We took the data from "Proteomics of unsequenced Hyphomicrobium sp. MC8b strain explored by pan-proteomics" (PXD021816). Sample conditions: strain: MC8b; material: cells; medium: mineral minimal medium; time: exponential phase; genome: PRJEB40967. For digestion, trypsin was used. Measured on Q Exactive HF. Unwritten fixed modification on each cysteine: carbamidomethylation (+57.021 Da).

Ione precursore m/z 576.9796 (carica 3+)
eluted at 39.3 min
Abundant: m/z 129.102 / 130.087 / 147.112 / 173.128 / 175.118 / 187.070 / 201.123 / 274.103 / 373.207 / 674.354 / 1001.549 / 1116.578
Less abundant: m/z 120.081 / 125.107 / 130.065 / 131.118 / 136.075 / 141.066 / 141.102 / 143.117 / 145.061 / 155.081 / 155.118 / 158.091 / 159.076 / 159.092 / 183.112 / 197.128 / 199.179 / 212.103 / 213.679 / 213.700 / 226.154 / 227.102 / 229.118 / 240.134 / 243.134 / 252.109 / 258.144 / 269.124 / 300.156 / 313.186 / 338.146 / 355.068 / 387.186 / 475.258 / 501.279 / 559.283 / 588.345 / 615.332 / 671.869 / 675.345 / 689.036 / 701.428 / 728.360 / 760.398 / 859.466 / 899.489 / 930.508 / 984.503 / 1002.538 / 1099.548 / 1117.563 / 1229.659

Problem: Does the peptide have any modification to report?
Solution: No, none.

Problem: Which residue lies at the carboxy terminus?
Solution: Lysine (K)

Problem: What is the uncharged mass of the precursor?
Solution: 1727.917 Da; that is (m/z − 1.00728) times 3.

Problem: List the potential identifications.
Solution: LSGELLDAANNRGTAVK
Confidence in the match: very high, 99%
Alternative assignments: nothing close

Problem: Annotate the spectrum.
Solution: 147.112 [y1+]; 859.466 [y8+]; 930.508 [y9+]; 1001.549 [y10+]; 501.279 [y10++]; 1116.578 [y11+]; 1229.659 [y12+]; 615.332 [y12++]; 671.869 [y13++]; 201.123 [b2+]; 258.144 [b3+]; 387.186 [b4+]; 984.503 [b10+]; 129.102 [y1-H2O+]; 130.087 [y1-NH3+]; 1099.548 [y11-NH3+]; 183.112 [b2-H2O+]; 240.134 [b3-H2O+]; 173.128 [a2+]; 274.103 [SGE internal]; 300.156 [GEL internal]

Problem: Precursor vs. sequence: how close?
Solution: Compared with the calculated m/z (576.9795), the error amounts to +0.2 ppm.

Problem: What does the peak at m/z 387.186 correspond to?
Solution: That peak, m/z 387.186, is b4+: the first 4 residues (LSGE), charge 1+.

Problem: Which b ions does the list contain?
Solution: b2, b3, b4 and b10.